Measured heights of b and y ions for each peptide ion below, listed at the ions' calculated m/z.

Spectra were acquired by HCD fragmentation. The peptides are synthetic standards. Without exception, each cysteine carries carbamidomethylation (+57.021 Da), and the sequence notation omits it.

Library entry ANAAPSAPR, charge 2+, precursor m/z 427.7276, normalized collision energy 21
669.368 : 15 "y7",
598.331 : 16 "y6",
583.283 : 1 "b7",
527.294 : 100 "y5",
430.241 : 2 "y4",
425.214 : 1 "b5",
392.209 : 1 "y8^2",
343.209 : 1 "y3",
335.188 : 1 "y7^2",
328.162 : 24 "b4",
299.669 : 2 "y6^2",
272.172 : 1 "y2",
264.150 : 9 "y5^2",
257.124 : 35 "b3",
186.087 : 14 "b2",
175.119 : 1 "y1"

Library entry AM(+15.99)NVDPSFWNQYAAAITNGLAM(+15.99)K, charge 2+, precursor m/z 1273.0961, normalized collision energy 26
1998.974 : 49 "y18",
1667.821 : 27 "y15",
1481.742 : 47 "y14",
1367.699 : 20 "y13",
1239.640 : 68 "y12",
1076.577 : 45 "y11",
1005.540 : 57 "y10",
999.991 : 87 "y18^2",
934.503 : 62 "y9",
878.371 : 26 "b8",
863.466 : 41 "y8",
750.381 : 100 "y7",
649.334 : 24 "y6",
547.218 : 89 "b5",
535.291 : 26 "y5",
432.191 : 65 "b4",
365.185 : 44 "y3",
333.123 : 45 "b3",
219.080 : 17 "b2"

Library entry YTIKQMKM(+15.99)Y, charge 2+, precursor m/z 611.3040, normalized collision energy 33
1058.537 : 11 "y8",
957.490 : 27 "y7",
893.491 : 54 "b7",
844.406 : 43 "y6",
765.396 : 28 "b6",
716.311 : 19 "y5",
634.356 : 30 "b5",
588.252 : 8 "y4",
529.772 : 24 "y8^2",
520.767 : 14 "b8^2",
506.297 : 10 "b4",
479.248 : 11 "y7^2",
457.212 : 17 "y3",
447.249 : 17 "b7^2",
422.706 : 13 "y6^2",
329.117 : 44 "y2",
265.118 : 100 "b2",
182.081 : 13 "y1"

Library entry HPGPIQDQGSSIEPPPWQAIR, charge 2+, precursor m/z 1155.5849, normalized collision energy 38
1565.807 : 4 "y14",
1437.749 : 7 "y13",
1380.727 : 2 "y12",
1293.695 : 5 "y11",
1206.663 : 2 "y10",
1093.579 : 8 "y9",
1087.055 : 2 "y20^2",
964.536 : 100 "y8",
867.484 : 12 "y7",
770.431 : 8 "y6",
673.378 : 2 "y5",
359.240 : 2 "y3",
235.119 : 49 "b2",
175.119 : 11 "y1"

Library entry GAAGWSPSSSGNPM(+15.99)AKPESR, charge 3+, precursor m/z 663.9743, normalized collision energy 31
1460.680 : 1 "y14",
1363.627 : 2 "y13",
1276.595 : 3 "y12",
1189.563 : 3 "y11",
1102.531 : 4 "y10",
1045.510 : 2 "y9",
931.467 : 20 "y8",
895.910 : 6 "y17^2",
834.414 : 2 "y7",
801.353 : 1 "b9",
774.360 : 63 "y15^2",
730.844 : 100 "y14^2",
714.321 : 1 "b8",
687.378 : 5 "y6",
682.317 : 13 "y13^2",
638.801 : 12 "y12^2",
616.341 : 5 "y5",
595.285 : 6 "y11^2",
551.769 : 5 "y10^2",
530.236 : 15 "b6",
523.258 : 1 "y9^2",
488.246 : 38 "y4",
466.237 : 15 "y8^2",
443.204 : 11 "b5",
262.151 : 13 "y2",
257.124 : 7 "b4",
200.103 : 6 "b3",
175.119 : 2 "y1",
129.066 : 9 "b2"

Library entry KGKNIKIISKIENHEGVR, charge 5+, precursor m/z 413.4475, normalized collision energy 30
953.480 : 6 "y8",
840.396 : 13 "y7",
711.353 : 14 "y6",
697.891 : 9 "y12^2",
641.349 : 18 "y11^2",
597.310 : 18 "y5",
584.807 : 45 "y10^2",
584.004 : 8 "y15^3",
555.872 : 10 "b10^2",
541.346 : 11 "b5",
541.291 : 10 "y9^2",
508.295 : 18 "y13^3",
491.824 : 10 "b9^2",
477.244 : 66 "y8^2",
465.597 : 27 "y12^3",
460.251 : 81 "y4",
448.308 : 11 "b8^2",
427.902 : 12 "y11^3",
420.702 : 61 "y7^2",
391.766 : 10 "b7^2",
390.207 : 14 "y10^3",
356.180 : 22 "y6^2",
335.224 : 6 "b6^2",
331.209 : 100 "y3",
318.498 : 11 "y8^3",
314.219 : 5 "b3",
299.159 : 32 "y5^2",
274.187 : 11 "y2",
186.124 : 14 "b2",
175.119 : 73 "y1"

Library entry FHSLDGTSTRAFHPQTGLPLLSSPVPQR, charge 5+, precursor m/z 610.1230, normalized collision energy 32
1082.550 : 12 "b20^2",
977.482 : 41 "b18^2",
920.940 : 9 "b17^2",
770.416 : 36 "y7",
729.350 : 18 "b13^2",
722.036 : 19 "b20^3",
684.341 : 25 "b19^3",
683.383 : 21 "y6",
651.990 : 100 "b18^3",
614.296 : 26 "b17^3",
600.278 : 7 "b5",
596.352 : 100 "y5",
595.289 : 7 "b16^3",
561.606 : 5 "b15^3",
499.299 : 14 "y4",
485.251 : 3 "b4",
400.230 : 76 "y3",
372.167 : 6 "b3",
342.195 : 9 "y6^2",
303.178 : 4 "y2",
298.679 : 27 "y5^2",
285.135 : 38 "b2",
200.619 : 6 "y3^2",
175.119 : 22 "y1"

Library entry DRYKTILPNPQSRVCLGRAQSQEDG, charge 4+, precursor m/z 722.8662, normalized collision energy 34
1101.605 : 4 "b9",
1056.516 : 7 "y19^2",
999.974 : 100 "y18^2",
951.448 : 19 "y17^2",
900.133 : 5 "b23^3",
894.426 : 99 "y16^2",
890.509 : 30 "b7",
845.900 : 5 "y15^2",
785.422 : 6 "b20^3",
781.871 : 6 "y14^2",
777.425 : 22 "b6",
664.341 : 10 "b5",
563.294 : 16 "b4",
494.285 : 5 "b8^2",
445.758 : 5 "b7^2",
435.199 : 2 "b3",
389.216 : 13 "b6^2",
332.674 : 5 "b5^2",
272.135 : 5 "b2",
191.066 : 11 "y2"

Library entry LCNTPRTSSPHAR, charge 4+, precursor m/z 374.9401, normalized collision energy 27
612.316 : 42 "y11^2",
567.300 : 4 "y5",
555.294 : 70 "y10^2",
504.770 : 100 "y9^2",
480.268 : 30 "y4",
461.890 : 73 "y12^3",
408.546 : 11 "y11^3",
383.215 : 22 "y3",
370.532 : 13 "y10^3",
336.849 : 11 "y9^3",
284.154 : 3 "y5^2",
274.122 : 8 "b2",
246.156 : 20 "y2",
240.638 : 30 "y4^2",
192.111 : 2 "y3^2",
175.119 : 25 "y1"